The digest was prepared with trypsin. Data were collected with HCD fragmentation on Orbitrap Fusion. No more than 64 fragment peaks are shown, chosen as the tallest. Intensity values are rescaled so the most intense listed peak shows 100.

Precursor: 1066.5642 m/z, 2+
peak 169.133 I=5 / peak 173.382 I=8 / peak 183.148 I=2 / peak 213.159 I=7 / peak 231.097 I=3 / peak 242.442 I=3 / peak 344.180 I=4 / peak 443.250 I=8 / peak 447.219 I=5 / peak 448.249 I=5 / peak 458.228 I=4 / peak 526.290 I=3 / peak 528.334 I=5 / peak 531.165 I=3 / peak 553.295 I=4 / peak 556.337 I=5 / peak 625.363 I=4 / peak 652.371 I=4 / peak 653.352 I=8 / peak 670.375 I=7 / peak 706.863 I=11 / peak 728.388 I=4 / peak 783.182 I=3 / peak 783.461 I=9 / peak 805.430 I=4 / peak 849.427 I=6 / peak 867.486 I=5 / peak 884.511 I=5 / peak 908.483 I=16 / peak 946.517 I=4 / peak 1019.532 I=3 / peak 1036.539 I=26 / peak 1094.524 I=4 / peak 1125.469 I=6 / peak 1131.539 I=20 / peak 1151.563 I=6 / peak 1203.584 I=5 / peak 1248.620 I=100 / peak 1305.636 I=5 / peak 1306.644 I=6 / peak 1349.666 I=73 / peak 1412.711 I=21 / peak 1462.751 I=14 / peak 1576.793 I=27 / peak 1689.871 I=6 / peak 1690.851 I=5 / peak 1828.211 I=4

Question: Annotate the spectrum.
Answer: y11 1248.620 | y12 1349.666 | y14 1576.793 | y9 1036.539 | y8 908.483 | y13 1462.751 | b7 783.461 | b6-NH3 653.352 | b4 443.250 | b6 670.375 | b2 213.159 | y15 1689.871 | y10 1151.563 | b5 556.337 | b8 884.511 | b8-NH3 867.486 | y4 448.249 | b6-H2O 652.371 | internal TEL 344.180 | internal TE 231.097

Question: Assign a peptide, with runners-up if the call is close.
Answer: LVTELNITPDQPSYLSSVR - secure, 99%

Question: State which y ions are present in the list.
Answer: y4, y8, y9, y10, y11, y12, y13, y14 and y15.

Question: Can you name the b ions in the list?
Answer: b2, b4, b5, b6, b7 and b8.